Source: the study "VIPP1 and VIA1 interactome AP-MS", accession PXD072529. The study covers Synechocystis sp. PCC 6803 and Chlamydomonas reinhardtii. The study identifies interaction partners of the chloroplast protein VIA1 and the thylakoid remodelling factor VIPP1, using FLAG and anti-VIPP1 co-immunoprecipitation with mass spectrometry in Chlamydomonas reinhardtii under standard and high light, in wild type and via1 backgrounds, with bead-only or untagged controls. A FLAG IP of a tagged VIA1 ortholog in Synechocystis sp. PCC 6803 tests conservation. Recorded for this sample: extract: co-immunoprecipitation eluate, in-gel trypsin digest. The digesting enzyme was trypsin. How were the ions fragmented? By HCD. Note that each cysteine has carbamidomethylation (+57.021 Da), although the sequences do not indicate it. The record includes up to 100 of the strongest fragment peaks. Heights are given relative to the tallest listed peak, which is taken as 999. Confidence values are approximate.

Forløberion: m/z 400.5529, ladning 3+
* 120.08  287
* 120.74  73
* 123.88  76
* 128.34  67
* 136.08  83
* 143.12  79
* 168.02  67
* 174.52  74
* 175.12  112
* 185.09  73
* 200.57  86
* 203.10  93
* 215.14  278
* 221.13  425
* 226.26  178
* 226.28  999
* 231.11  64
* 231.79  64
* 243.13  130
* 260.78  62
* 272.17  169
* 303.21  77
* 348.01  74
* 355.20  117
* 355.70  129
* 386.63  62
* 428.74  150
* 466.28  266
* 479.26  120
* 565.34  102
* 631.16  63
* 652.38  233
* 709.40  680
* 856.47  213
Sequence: LETFGSVYKR 0.99
Molecular formula: C55H86N14O16 | Calculated monoisotopic mass: 1198.6346 Da | Bond coverage: 8 of 9 | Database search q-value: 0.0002 | Species: Chlamydomonas reinhardtii
Peak assignments: {"175.12": "y1", "303.21": "y2", "466.28": "y3", "565.34": "y4", "652.38": "y5", "709.40": "y6", "355.20": "y6(2+)", "856.47": "y7", "428.74": "y7(2+)", "479.26": "y8(2+)", "243.13": "b2", "215.14": "a2", "120.08": "imm F", "136.08": "imm Y"}